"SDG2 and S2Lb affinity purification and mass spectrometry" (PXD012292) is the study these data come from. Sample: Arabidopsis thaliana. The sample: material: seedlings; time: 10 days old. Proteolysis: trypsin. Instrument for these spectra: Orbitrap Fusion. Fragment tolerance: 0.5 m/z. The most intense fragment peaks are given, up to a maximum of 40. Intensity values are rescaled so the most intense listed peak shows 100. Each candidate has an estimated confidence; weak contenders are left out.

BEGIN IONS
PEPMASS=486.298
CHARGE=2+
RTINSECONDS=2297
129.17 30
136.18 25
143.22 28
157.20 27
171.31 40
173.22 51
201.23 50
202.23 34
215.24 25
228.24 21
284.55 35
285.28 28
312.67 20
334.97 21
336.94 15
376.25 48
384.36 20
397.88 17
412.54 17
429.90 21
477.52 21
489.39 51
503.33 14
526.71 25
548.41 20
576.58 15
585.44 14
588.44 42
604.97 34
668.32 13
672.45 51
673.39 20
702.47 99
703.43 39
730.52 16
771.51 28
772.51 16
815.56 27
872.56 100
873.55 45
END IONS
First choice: VGINVLTQK 99%
Modified residues: none | Theoretical neutral mass: 970.5811 Da | Explained intensity: 43% | Bond coverage: 6 of 8 | Observed mass: 970.581 Da
Assignments:
- 376.25: y3
- 489.39: y4
- 588.44: y5
- 702.47: y6
- 815.56: y7
- 872.56: y8
- 157.20: b2
- 384.36: b4
- 129.17: a2
- 477.52: precursor-H2O^2
- 703.43: y6 isotope
- 873.55: y8 isotope